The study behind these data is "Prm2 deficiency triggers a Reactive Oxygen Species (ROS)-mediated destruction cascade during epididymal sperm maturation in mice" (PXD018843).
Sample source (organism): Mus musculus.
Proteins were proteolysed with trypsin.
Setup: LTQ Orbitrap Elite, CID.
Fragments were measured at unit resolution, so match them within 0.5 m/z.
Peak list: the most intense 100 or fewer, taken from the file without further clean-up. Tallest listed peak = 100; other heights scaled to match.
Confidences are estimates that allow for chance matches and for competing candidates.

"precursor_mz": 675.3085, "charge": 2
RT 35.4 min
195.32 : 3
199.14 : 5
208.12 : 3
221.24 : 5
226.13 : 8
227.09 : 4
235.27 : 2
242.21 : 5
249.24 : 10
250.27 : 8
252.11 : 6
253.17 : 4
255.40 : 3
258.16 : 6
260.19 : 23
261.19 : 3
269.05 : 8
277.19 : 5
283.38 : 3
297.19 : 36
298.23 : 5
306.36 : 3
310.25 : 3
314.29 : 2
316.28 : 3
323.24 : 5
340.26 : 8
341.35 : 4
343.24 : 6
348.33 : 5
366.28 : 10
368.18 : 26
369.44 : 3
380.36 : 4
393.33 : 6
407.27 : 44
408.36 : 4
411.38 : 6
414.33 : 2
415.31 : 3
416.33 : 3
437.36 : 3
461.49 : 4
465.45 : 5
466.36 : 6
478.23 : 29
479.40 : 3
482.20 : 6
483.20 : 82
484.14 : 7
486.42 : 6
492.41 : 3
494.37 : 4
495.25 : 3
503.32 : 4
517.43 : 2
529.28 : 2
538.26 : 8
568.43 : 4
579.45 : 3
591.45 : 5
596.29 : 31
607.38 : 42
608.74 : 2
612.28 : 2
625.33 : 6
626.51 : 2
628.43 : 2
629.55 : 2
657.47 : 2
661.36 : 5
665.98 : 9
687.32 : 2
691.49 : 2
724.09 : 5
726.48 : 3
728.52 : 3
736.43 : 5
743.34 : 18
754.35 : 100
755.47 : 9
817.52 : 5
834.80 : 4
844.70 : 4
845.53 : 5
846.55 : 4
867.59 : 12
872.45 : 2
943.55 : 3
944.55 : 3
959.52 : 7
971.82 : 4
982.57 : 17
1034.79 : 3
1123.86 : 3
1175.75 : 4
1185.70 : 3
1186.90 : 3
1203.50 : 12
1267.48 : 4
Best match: [Gln->pyro-Glu]-QNAADIM[Oxidation]EAM[Oxidation]LK, high
PTMs: cyclisation to pyroglutamate on the N-terminus, oxidation on M7 and oxidation on M10 | Elemental formula: C55H92N14O21S2 | Theoretical neutral mass: 1348.6003 Da | Error: +1.6 ppm | Share of listed intensity explained: 64% | Cleavages seen: 10 of 11 | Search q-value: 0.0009
Peak assignments: b2-H2O+ at 208.12; b2+ at 226.13; y2-H2O+ at 242.21; y2+ at 260.19; a3+ at 269.05; b3+ at 297.19; a4+ at 340.26; b4+ at 368.18; y3+ at 407.27; y3+ isotope at 408.36; y4+ at 478.23; y4+ isotope at 479.40; b5+ at 483.20; b5+ isotope at 484.14; b6+ at 596.29; y5+ at 607.38; p-H2O++ at 665.98; y6-H2O+ at 736.43; b7+ at 743.34; y6+ at 754.35; y6+ isotope at 755.47; y7+ at 867.59; b8+ at 872.45; b9+ at 943.55; y8+ at 982.57; b11+ at 1203.50